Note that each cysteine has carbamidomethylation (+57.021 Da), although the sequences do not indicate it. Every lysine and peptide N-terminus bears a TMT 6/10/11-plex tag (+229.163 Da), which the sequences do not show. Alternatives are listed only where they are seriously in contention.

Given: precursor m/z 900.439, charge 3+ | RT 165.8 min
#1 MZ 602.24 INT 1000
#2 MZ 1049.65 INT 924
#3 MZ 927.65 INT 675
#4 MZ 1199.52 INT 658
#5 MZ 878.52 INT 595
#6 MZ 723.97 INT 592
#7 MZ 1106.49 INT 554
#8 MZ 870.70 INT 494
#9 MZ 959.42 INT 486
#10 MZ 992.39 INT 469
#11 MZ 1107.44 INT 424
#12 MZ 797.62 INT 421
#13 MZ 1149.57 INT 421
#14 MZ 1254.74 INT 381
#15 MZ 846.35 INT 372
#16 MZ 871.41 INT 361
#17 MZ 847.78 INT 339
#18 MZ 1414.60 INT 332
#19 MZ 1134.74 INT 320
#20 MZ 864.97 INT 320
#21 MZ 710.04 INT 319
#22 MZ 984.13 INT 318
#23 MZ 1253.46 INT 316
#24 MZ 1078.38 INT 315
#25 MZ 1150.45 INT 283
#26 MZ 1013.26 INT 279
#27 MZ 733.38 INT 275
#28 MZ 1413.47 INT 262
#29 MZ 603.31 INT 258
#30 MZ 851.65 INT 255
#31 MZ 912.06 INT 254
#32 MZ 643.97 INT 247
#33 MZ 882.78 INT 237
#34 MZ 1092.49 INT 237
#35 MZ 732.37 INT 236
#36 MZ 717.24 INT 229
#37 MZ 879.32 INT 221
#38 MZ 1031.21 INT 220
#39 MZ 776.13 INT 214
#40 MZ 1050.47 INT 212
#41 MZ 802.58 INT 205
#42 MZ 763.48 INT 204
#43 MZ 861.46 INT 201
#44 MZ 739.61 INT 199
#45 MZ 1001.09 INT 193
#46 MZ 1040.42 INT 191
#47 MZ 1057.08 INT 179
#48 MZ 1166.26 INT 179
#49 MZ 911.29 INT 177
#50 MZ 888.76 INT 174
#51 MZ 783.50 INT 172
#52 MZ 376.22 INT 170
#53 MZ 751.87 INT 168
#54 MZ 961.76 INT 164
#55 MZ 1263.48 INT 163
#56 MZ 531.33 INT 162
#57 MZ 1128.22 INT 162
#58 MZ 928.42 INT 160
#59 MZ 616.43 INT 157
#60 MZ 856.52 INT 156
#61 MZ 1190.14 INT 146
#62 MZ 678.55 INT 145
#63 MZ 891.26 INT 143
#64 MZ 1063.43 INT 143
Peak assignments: 531.33 a3; 602.24 y5; 603.31 y5 M+1; 616.43 b4; 643.97 b10++; 717.24 y6; 723.97 b11++; 763.48 b5; 776.13 y12++; 797.62 b12++; 846.35 y7; 870.70 b13++; 878.52 b6; 879.32 b6 M+1; 911.29 y15++; 927.65 b14++; 959.42 y8; 992.39 b15++; 1040.42 b16-H2O++; 1049.65 b16++; 1078.38 b17++; 1092.49 b8; 1106.49 y9; 1107.44 y9 M+1; 1134.74 b18++; 1149.57 b9; 1150.45 b9 M+1; 1190.14 b19-H2O++; 1199.52 b19++; 1253.46 y10; 1263.48 b20++; 1413.47 y11
Potential peptides:
  DTIGFDTLGHCFFLEDGIEQR (confidence 99%)
Modified residues: only the fixed ones | Cleavages seen: 16 of 20 | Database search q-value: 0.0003 | From protein: Cell surface hyaluronidase CEMIP2 (CEMIP2, Q9UHN6) | Measured neutral mass: 2698.295 Da | Residues whose order the peaks leave open: D1-G4, T7-L8

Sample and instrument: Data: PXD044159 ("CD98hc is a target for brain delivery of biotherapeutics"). Organism: Homo sapiens. Brain capillaries lysed in DDM buffer, sonicated, reduced/alkylated, TCA-precipitated, LysC/trypsin digested, TMT 10-plex labelled, pooled, high-pH reversed-phase fractionated into 8 fractions; LC-MS2/MS3 on Orbitrap Fusion. Protease used: trypsin. Peptides were fragmented with CID and the spectra were recorded on Orbitrap Fusion. Fragment masses are of low resolution, good to about 0.5 m/z.